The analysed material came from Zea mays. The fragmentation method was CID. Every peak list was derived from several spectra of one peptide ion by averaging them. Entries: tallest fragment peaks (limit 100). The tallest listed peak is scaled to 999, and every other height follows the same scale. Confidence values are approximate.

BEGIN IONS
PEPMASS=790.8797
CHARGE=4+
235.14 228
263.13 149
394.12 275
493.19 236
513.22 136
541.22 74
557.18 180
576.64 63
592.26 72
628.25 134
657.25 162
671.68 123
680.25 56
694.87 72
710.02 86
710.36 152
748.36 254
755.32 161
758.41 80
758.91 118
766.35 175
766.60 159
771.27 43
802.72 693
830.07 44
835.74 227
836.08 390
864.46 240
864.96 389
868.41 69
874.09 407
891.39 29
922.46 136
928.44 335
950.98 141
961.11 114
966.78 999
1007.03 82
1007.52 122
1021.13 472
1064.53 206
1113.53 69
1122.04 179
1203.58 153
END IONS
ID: VYDYDVYNDLGDPDKNPAHQRPVLGGN[+0.9840]K
Estimated confidence: low
Competing matches: VYDYDVYNDLGDPDKN[+0.9840]PAHQRPVLGGNK (very low); VYDYDVYNDLGDPDKNPAHQ[+0.9840]RPVLGGNK (very low)
The site of the modification is ambiguous.
Interpreted peaks (first sequence):
  694.87 y13(2+)
  758.91 y14(2+)
  864.96 y16(2+)
  922.46 y17(2+)
  950.98 y18(2+)
  1007.52 y19(2+)
  710.36 y20(3+)
  1122.04 y21(2+)
  748.36 y21(3+)
  1203.58 y22(2+)
  802.72 y22(3+)
  835.74 y23(3+)
  874.09 y24(3+)
  928.44 y25(3+)
  966.78 y26(3+)
  1021.13 y27(3+)
  263.13 b2
  541.22 b4
  755.32 b6
  891.39 b23(3+)
  1113.53 y21-NH3(2+)
  235.14 a2
  513.22 a4
  394.12 int DYD
  493.19 int DYDV
  557.18 int YDYD
  836.08 y23(3+) 13C